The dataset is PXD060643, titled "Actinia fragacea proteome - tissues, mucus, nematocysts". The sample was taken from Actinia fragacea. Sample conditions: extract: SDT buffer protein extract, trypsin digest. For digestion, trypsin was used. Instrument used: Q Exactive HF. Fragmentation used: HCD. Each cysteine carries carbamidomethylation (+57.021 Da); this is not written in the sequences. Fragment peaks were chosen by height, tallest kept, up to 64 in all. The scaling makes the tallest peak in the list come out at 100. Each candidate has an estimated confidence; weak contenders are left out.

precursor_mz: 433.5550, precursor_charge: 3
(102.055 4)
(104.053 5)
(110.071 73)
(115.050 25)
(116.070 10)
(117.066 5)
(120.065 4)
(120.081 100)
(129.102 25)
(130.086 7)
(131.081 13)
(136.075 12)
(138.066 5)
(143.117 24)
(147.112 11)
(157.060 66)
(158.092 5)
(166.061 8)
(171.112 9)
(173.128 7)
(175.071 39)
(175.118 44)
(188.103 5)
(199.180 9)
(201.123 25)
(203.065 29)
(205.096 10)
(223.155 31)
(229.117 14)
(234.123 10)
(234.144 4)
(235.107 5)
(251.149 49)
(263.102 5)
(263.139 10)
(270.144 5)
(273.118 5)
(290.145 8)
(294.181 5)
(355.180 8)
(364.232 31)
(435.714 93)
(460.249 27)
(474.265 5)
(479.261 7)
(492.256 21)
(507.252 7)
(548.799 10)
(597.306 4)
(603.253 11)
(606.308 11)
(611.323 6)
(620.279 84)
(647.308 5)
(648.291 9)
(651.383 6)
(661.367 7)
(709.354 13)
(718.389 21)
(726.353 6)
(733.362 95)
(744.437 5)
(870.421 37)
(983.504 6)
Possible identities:
- SDLLHICGIDR (very high, 99%)
PTMs: only the fixed ones
Matched intensity: 63%
Bond coverage: 9 of 10
Fragment annotation:
* 110.071 = immonium H
* 143.117 = int(GI-CO)
* 158.092 = y1-NH3+
* 171.112 = int(GI)
* 175.071 = a2+
* 175.118 = y1+
* 201.123 = int(DL-CO)
* 203.065 = b2+
* 223.155 = int(LH-CO)
* 229.117 = int(DL)
* 251.149 = int(LH)
* 273.118 = y2-NH3+
* 290.145 = y2+
* 364.232 = int(LLH)
* 435.714 = y7++
* 460.249 = y4+
* 479.261 = int(DLLH)
* 492.256 = y8++
* 548.799 = y9++
* 597.306 = y10-H2O++
* 603.253 = y5-NH3+
* 606.308 = y10++
* 620.279 = y5+
* 661.367 = b6-H2O+
* 733.362 = y6+
* 870.421 = y7+
* 983.504 = y8+